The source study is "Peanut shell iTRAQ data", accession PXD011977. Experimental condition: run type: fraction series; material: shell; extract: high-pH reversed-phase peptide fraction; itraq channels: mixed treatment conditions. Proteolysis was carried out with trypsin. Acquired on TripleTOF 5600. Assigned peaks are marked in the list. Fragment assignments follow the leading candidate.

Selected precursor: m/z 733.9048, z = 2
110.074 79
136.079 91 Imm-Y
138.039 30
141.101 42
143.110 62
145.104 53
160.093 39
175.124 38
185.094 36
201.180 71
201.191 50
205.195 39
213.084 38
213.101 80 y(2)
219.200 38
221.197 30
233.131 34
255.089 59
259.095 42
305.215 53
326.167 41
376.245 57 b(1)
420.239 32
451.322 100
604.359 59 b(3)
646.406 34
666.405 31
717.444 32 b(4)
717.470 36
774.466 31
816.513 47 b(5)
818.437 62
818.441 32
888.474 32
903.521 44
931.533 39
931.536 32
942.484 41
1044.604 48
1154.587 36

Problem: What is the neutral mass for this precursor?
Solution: The calculation (m/z − 1.00728) × 2 returns 1465.795 Da.

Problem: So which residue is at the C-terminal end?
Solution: Glycine (G).

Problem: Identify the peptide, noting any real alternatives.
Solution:
1. [+304.2054]-ALDLVYQFHG	0.99

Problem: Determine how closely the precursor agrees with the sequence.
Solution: The mass error is +5.3 ppm, as the calculated m/z is 733.9009.

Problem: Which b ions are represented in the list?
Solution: b1, b3, b4 and b5.